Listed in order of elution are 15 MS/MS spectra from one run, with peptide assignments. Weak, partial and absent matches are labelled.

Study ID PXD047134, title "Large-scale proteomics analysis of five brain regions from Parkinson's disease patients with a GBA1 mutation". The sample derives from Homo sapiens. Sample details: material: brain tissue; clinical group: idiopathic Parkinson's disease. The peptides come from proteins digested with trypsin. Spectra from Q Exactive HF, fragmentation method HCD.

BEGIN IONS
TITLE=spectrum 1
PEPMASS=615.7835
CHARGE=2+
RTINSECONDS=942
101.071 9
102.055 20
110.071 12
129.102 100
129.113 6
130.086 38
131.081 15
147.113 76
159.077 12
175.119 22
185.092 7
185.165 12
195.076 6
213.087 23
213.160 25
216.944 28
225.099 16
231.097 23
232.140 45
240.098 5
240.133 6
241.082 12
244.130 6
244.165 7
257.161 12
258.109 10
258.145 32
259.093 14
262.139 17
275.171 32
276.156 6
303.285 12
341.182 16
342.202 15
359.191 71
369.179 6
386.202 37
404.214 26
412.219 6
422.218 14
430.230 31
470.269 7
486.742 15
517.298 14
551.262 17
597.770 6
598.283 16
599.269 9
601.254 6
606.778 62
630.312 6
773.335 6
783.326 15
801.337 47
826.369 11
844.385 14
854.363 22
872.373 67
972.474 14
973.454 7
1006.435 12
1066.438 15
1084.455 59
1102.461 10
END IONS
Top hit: EEEGRAEAPDK
Match confidence: 0.99
Matched intensity: 63%
Protein match: Microtubule-associated protein 1A (MAP1A, P78559)
Location: 1917-1927
Organism: Homo sapiens
What each peak is: a1 at 102.055, y1-H2O at 129.102, Imm-R at 129.113, y1-NH3 at 130.086, y1 at 147.113, int PD-CO at 185.092, int PD at 213.087, a2 at 231.097, b2-H2O at 241.082, y2-H2O at 244.130, b2 at 259.093, y2 at 262.139, y3-H2O at 341.182, y3 at 359.191, int AEAP at 369.179, y4-H2O at 412.219, y8 2+ at 422.218, y4 at 430.230, y9 2+ at 486.742, y10 2+ at 551.262, b5 at 601.254, precursor-H2O 2+ at 606.778, y6 at 630.312, b7-H2O at 783.326, b7 at 801.337, a8 at 844.385, b8-H2O at 854.363, b8 at 872.373, y9 at 972.474, b10-H2O at 1066.438, b10 at 1084.455

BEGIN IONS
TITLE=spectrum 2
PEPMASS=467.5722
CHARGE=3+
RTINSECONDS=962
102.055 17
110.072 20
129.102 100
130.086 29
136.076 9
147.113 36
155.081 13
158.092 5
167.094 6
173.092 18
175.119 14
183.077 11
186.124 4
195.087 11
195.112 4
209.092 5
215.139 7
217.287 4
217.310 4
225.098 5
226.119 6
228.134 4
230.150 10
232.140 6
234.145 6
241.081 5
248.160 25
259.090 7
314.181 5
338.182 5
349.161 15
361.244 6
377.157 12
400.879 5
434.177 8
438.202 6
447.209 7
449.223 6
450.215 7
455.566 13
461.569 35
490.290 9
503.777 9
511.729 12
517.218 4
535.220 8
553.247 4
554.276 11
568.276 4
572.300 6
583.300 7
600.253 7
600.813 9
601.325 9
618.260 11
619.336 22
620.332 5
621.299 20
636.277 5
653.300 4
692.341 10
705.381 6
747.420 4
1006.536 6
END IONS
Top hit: EAGHGTTKEEITK
Match confidence: 0.99
Matched intensity: 68%
Protein match: Plasma membrane calcium-transporting ATPase 4 (ATP2B4, P23634)
Location: 1059-1071
Organism: Homo sapiens
What each peak is: a1 at 102.055, Imm-H at 110.072, y1-H2O at 129.102, y1-NH3 at 130.086, y1 at 147.113, int GH-CO at 167.094, a2 at 173.092, b2-H2O at 183.077, int GH at 195.087, int IT at 215.139, y2-H2O at 230.150, int EE-H2O at 241.081, y2 at 248.160, int EE at 259.090, y3 at 361.244, b4-H2O at 377.157, y11 3+ at 400.879, b5-H2O at 434.177, b9-H2O 2+ at 447.209, precursor-H2O 3+ at 461.569, y4 at 490.290, y9 2+ at 503.777, b10-H2O 2+ at 511.729, b6-H2O at 535.220, b6 at 553.247, b11-H2O 2+ at 568.276, y10 2+ at 572.300, y11 2+ at 600.813, y5-H2O at 601.325, y5 at 619.336, b7-H2O at 636.277, y6 at 747.420, y9 at 1006.536

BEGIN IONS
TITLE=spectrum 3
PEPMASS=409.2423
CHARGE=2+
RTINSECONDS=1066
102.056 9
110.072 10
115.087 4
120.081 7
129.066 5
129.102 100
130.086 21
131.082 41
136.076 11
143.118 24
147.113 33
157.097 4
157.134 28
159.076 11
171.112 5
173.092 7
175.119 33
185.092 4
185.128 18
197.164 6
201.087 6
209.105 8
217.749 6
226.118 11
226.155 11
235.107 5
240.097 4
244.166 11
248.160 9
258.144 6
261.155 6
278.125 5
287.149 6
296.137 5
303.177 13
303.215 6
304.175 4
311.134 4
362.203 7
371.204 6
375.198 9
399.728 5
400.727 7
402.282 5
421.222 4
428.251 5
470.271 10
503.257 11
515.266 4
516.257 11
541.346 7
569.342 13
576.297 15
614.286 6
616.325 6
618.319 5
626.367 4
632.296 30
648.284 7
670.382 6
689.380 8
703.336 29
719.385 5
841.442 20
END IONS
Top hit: KIDVTNK
Match confidence: 0.90
Matched intensity: 26%
Protein match: Endophilin-A3 (SH3GL3, Q99963)
Location: 39-45
Organism: Homo sapiens
What each peak is: y1-H2O at 129.102, y1-NH3 at 130.086, y1 at 147.113, y2 at 261.155, y3 at 362.203, precursor-NH3 2+ at 400.727, y5 at 576.297, y6 at 689.380

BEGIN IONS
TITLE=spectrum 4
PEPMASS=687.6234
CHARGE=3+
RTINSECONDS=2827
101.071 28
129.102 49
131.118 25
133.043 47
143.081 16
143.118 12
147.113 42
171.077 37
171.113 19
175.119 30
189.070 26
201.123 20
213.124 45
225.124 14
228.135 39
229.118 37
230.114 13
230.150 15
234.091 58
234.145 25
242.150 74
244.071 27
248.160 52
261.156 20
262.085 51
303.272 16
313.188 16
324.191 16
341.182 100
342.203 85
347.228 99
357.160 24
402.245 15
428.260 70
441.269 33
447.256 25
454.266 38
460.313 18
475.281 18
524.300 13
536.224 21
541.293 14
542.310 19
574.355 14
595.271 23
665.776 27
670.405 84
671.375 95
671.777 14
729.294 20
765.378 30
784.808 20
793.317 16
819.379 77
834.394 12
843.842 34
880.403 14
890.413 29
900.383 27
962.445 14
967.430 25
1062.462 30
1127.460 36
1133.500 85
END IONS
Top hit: C(+57.02)TLTQDSQC(+57.02)SDGLC(+57.02)C(+57.02)KK
Match confidence: 0.99
Matched intensity: 27%
Protein match: Disintegrin and metalloproteinase domain-containing protein 22 (ADAM22, Q9P0K1)
Location: 477-493
Organism: Homo sapiens
What each peak is: Imm-Q at 101.071, y1-H2O at 129.102, a1 at 133.043, y1 at 147.113, a2 at 234.091, b2-H2O at 244.071, b2 at 262.085, b3-H2O at 357.160, y4 at 595.271, y11 2+ at 671.777, y12 2+ at 729.294, y6 at 765.378, y13-NH3 2+ at 784.808, y13 2+ at 793.317, y14 2+ at 843.842, y7 at 880.403, y15 2+ at 900.383, y8 at 967.430, y9 at 1127.460

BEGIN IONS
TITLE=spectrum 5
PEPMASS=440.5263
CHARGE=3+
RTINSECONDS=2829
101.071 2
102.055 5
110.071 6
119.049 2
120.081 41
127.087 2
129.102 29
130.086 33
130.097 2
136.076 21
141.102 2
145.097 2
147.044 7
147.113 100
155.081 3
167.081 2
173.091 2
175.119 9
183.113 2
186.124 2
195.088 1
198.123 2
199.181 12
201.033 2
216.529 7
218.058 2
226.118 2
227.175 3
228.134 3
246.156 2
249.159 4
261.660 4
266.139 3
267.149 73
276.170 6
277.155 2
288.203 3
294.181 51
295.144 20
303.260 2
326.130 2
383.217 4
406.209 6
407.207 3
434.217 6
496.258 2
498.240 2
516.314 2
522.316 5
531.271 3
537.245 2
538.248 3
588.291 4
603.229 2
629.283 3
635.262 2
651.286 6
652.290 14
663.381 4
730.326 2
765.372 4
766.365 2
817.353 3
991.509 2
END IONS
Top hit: GHMNYEGPGMAR
Match confidence: 0.90
Matched intensity: 11%
Protein match: Serine/threonine-protein kinase WNK1 (WNK1, Q9H4A3)
Location: 2272-2283
Organism: Homo sapiens
What each peak is: Imm-E at 102.055, Imm-H at 110.071, Imm-Y at 136.076, y1 at 175.119, b2 at 195.088, y2 at 246.156, y5 2+ at 266.139, b3 at 326.130, y4 at 434.217, y5 at 531.271, y6 at 588.291, b5 at 603.229

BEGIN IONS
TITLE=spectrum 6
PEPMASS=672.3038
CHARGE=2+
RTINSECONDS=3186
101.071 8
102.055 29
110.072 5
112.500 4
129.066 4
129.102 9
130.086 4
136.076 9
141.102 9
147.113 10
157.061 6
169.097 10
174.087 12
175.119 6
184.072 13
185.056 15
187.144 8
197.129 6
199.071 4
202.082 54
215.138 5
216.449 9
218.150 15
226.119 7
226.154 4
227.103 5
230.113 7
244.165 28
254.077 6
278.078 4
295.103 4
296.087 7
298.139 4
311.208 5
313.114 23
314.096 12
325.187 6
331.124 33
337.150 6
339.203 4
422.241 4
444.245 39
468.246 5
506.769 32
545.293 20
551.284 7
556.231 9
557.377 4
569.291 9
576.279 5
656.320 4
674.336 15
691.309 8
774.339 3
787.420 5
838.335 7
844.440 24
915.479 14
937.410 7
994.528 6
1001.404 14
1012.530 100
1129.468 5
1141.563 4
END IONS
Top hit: LTQYM(+15.99)DGSGMPK
Match confidence: 0.99
Matched intensity: 21%
Protein match: Calcium/calmodulin-dependent protein kinase type II subunit delta (CAMK2D, Q13557)
Location: 434-445
Organism: Homo sapiens
What each peak is: Imm-Q at 101.071, y1-H2O at 129.102, y1-NH3 at 130.086, Imm-Y at 136.076, y1 at 147.113, a2 at 187.144, b2-H2O at 197.129, b2 at 215.138, y2-H2O at 226.154, y2 at 244.165, b3-H2O at 325.187, y7-H2O 2+ at 337.150, y10-H2O 2+ at 556.231, y6 at 576.279, y7 at 691.309, y8-CH4SO at 774.339, y8 at 838.335, y9-CH4SO at 937.410, y9 at 1001.404, y10 at 1129.468
Likely co-fragmented peptide: NSEPAGLETPEAK, 2+, precursor 671.83. Ions: b2 at 202.082, y2 at 218.150, b3 at 331.124, y4 at 444.245, y5 at 545.293, y6 at 674.336, y7 at 787.420, y8 at 844.440, y9 at 915.479, y10 at 1012.530

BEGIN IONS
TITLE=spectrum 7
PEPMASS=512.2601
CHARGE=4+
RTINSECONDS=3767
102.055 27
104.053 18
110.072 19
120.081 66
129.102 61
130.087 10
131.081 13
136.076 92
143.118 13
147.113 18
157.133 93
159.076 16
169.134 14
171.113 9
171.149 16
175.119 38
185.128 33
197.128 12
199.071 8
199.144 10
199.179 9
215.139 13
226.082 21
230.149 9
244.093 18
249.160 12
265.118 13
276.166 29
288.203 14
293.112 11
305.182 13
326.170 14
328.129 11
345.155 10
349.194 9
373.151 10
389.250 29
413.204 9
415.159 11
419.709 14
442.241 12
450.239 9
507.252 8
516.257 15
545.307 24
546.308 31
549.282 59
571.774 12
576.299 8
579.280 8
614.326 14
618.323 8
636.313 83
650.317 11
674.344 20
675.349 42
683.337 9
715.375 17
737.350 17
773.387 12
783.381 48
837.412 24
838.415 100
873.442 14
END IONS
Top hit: TKPVESMLEGTGTTTAHGTK
Match confidence: 0.90
Matched intensity: 20%
Protein match: Solute carrier family 7 member 14 (SLC7A14, Q8TBB6)
Location: 29-48
Organism: Homo sapiens
What each peak is: Imm-E at 102.055, Imm-M at 104.053, Imm-H at 110.072, y1-H2O at 129.102, y1-NH3 at 130.087, y1 at 147.113, b2 at 230.149, y3 at 305.182, y4 at 442.241, y11-H2O 2+ at 507.252, y11 2+ at 516.257, y12-H2O 2+ at 571.774, y6 at 614.326, y7 at 715.375, y15-H2O 2+ at 737.350, b7 at 773.387, y9 at 873.442

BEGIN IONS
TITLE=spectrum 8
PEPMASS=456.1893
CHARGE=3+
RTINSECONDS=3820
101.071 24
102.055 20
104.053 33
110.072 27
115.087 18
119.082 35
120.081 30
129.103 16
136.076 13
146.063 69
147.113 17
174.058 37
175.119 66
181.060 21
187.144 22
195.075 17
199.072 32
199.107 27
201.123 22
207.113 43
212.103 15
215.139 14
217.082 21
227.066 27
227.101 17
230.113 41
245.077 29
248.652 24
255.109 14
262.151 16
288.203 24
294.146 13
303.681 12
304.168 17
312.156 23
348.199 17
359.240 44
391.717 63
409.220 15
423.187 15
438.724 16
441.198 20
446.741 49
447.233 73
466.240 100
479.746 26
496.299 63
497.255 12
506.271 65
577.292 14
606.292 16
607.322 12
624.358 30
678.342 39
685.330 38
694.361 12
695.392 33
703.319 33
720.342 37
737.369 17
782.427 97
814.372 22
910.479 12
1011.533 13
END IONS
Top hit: C(+57.02)DEC(+57.02)VDHYLR
Match confidence: 0.60
What each peak is: Imm-E at 102.055, Imm-H at 110.072, Imm-Y at 136.076, y1 at 175.119, y2 at 288.203, y5-H2O at 685.330
Likely co-fragmented peptide: EDITQSAQHALR, 3+, precursor 456.90. Ions: b2 at 245.077, y3 at 359.240, y4 at 496.299, y5 at 624.358, y6 at 695.392, y7 at 782.427, y8 at 910.479, y9 at 1011.533

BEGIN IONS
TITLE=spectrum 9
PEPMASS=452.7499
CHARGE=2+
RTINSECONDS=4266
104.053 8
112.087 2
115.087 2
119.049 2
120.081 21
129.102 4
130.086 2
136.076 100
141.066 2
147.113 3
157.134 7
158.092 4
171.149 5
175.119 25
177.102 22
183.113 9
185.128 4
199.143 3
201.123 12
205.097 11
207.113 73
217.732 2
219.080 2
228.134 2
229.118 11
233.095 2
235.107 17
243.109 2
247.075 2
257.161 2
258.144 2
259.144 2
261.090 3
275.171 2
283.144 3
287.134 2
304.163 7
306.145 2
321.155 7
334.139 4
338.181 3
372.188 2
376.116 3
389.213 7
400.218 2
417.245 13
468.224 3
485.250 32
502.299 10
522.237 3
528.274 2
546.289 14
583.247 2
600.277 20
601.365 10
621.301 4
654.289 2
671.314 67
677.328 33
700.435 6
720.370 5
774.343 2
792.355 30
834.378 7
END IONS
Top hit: KVEMLER
Match confidence: 0.80
Alternative assignments: KVMELER (prob. 0.10)
What each peak is under the best match: Imm-M at 104.053, Imm-R-NH3 at 112.087, y1-NH3 at 158.092, y1 at 175.119, y2-NH3 at 287.134, y2 at 304.163, y3-NH3 at 400.218, y3 at 417.245, y5 at 677.328
Likely co-fragmented peptide: GFVVINQK, 2+, precursor 452.77. Ions: y1 at 147.113, b2 at 205.097, y2 at 275.171, y3 at 389.213, y4 at 502.299, y5 at 601.365, y6 at 700.435

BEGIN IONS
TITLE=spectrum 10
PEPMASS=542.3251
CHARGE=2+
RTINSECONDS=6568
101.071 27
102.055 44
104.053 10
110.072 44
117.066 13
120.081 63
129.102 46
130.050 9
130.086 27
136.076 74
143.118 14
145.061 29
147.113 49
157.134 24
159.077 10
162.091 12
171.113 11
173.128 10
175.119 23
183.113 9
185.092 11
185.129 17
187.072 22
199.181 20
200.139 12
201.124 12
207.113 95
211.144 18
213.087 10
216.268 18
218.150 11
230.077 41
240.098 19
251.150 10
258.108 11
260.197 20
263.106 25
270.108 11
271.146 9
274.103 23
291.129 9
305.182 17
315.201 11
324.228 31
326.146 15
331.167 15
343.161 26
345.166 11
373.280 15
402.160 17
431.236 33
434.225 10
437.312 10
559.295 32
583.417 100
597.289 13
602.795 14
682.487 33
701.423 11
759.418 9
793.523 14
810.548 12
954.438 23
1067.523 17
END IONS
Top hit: SGEQVPLLLK
Match confidence: 0.99
Matched intensity: 35%
Protein match: Vacuolar protein sorting-associated protein 16 homolog (VPS16, Q9H269)
Location: 545-554
Organism: Homo sapiens
What each peak is: Imm-Q at 101.071, Imm-E at 102.055, a2 at 117.066, y1-H2O at 129.102, y1-NH3 at 130.086, b2 at 145.061, y1 at 147.113, y2 at 260.197, b3 at 274.103, int PLL at 324.228, y3 at 373.280, b4 at 402.160, int PLLL at 437.312, y5 at 583.417, y6 at 682.487, y7-NH3 at 793.523, y7 at 810.548

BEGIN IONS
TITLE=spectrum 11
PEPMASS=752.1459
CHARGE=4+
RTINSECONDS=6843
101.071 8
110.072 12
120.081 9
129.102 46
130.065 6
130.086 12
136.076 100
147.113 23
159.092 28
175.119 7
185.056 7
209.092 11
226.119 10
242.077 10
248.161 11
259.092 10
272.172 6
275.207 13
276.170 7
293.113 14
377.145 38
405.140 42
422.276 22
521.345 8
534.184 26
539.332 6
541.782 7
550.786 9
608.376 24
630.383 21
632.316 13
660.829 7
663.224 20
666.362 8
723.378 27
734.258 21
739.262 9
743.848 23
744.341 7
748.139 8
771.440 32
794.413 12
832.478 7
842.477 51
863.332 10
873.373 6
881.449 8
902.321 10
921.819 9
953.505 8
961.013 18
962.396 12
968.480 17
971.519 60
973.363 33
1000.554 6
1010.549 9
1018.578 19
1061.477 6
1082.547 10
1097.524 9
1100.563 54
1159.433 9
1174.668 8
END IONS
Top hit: NKDEEEKLVSNNILHNQQELPTALTK
Match confidence: 0.90
Matched intensity: 17%
Protein match: Reticulon-4 (RTN4, Q9NQC3)
Location: 327-352
Organism: Homo sapiens
What each peak is: Imm-Q at 101.071, Imm-H at 110.072, y1-H2O at 129.102, y1-NH3 at 130.086, y1 at 147.113, b2-NH3 at 226.119, y2 at 248.161, y6 at 630.383, y24 3+ at 921.819, y17 2+ at 961.013, b8-H2O at 968.480, y18 2+ at 1010.549

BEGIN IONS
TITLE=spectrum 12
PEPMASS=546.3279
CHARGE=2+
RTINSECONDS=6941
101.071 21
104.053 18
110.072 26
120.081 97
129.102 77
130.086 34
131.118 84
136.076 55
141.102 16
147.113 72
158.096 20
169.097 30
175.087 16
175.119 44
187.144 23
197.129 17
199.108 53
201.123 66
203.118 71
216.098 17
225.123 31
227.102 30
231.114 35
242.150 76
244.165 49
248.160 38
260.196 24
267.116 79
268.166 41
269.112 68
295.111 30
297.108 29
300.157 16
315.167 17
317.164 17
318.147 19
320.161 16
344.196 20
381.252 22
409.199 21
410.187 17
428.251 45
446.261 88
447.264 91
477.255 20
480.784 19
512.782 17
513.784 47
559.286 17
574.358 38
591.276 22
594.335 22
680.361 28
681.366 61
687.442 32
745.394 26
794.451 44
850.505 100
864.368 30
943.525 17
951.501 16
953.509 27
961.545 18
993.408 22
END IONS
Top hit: LQYLSQVLK
Match confidence: 0.99
Matched intensity: 30%
Protein match: Cholesterol 24-hydroxylase (CYP46A1, Q9Y6A2)
Location: 350-358
Organism: Homo sapiens
What each peak is: Imm-Q at 101.071, y1-H2O at 129.102, y1-NH3 at 130.086, Imm-Y at 136.076, y1 at 147.113, b2-NH3 at 225.123, b2 at 242.150, y4 2+ at 244.165, y2 at 260.196, int SQV at 315.167, int LSQV at 428.251, y8-H2O 2+ at 480.784, y5 at 574.358, y6 at 687.442, y7 at 850.505, y8-NH3 at 961.545

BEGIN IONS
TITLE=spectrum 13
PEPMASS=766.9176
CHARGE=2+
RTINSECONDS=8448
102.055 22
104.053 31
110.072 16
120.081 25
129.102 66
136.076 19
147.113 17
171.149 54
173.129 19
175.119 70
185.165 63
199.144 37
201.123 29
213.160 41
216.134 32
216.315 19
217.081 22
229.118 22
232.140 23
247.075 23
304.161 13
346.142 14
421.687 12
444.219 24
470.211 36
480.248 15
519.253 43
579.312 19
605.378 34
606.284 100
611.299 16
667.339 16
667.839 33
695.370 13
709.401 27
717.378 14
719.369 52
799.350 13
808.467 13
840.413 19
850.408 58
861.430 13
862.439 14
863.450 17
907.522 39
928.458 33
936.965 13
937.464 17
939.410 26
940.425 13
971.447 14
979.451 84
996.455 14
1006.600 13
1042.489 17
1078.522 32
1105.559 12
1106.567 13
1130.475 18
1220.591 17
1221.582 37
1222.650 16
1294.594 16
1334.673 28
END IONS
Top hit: DMVITRPDIGFLR
Match confidence: 0.90
Matched intensity: 15%
Protein match: Clavesin-2 (CLVS2, Q5SYC1)
Location: 36-48
Organism: Homo sapiens
What each peak is: Imm-M at 104.053, Imm-F at 120.081, y1 at 175.119, b2 at 247.075, b3 at 346.142, y5 at 605.378, y12 2+ at 709.401, b8 at 928.458
Likely co-fragmented peptide: VLSKPPEGVVSEVEMLSSQER, 3+, precursor 767.40. Ions: b2 at 213.160, y2 at 304.161, y4 at 519.253, y5 at 606.284, y6 at 719.369, y7 at 850.408, b9 at 907.522, y8 at 979.451, b10 at 1006.600, y9 at 1078.522, y11 at 1294.594

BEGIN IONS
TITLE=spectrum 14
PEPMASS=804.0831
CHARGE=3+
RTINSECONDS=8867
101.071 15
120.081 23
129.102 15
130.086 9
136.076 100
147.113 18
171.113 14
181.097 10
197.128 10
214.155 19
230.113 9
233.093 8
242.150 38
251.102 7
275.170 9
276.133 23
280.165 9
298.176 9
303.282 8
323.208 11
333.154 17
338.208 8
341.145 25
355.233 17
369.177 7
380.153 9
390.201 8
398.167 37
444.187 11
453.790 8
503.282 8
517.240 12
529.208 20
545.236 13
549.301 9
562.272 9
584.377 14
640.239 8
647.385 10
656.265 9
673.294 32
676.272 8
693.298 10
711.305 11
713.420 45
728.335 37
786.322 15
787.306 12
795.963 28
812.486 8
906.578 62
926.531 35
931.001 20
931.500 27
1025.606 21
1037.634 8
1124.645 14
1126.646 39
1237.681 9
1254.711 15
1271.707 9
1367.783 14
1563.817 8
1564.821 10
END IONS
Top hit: LGYSEPTVYEFSMPPKPNIIK
Match confidence: 0.90
Matched intensity: 37%
Protein match: Neural cell adhesion molecule 2 (NCAM2, O15394)
Location: 672-692
Organism: Homo sapiens
What each peak is: Imm-F at 120.081, y1-H2O at 129.102, y1-NH3 at 130.086, Imm-Y at 136.076, y1 at 147.113, b2 at 171.113, int PTV-H2O at 280.165, int PTV at 298.176, int PPK at 323.208, y8 2+ at 453.790, y5 at 584.377, int PPKPNI at 647.385, y8 at 906.578, y16 2+ at 931.001, y16 2+ isotope at 931.500, y9 at 1037.634, y10 at 1124.645, y11-NH3 at 1254.711, y11 at 1271.707, y13 at 1563.817, y13 isotope at 1564.821
Likely co-fragmented peptide: QLLQTVNVPIIDGAK, 2+, precursor 804.97. Ions: b2 at 242.150, y3 at 275.170, b3 at 355.233, y5 at 503.282, y7 at 713.420, y8 at 812.486, y9 at 926.531, y11 at 1126.646, y13 at 1367.783

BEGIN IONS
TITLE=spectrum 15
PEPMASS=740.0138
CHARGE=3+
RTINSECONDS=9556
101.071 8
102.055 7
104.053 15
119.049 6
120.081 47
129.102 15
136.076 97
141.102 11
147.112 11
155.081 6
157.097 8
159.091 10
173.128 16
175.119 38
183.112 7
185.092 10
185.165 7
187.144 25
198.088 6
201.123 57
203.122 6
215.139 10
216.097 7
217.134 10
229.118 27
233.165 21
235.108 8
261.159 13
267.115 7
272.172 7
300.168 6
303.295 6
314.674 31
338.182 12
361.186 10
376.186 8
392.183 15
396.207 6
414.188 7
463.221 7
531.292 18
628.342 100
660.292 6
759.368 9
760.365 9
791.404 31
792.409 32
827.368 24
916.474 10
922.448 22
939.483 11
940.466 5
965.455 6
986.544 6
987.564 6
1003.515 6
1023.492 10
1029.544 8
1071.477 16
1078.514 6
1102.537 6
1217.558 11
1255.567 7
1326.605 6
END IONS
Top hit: LWTSGSFPSPSPFPNYDYR
Match confidence: 0.90
Matched intensity: 25%
Protein match: Synaptotagmin-12 (SYT12, Q8IV01)
Location: 42-60
Organism: Homo sapiens
What each peak is: Imm-F at 120.081, Imm-Y at 136.076, Imm-W at 159.091, y1 at 175.119, b2 at 300.168, y2 at 338.182, y6 2+ at 414.188, y6 at 827.368, y10 at 1255.567
Likely co-fragmented peptide: DLYANTVLSGGTTMYPGIADR, 3+, precursor 739.03. Ions: b2 at 229.118, y3 at 361.186, b3 at 392.183, b4 at 463.221, y5 at 531.292, y6 at 628.342, y7 at 791.404, y8 at 922.448, y9 at 1023.492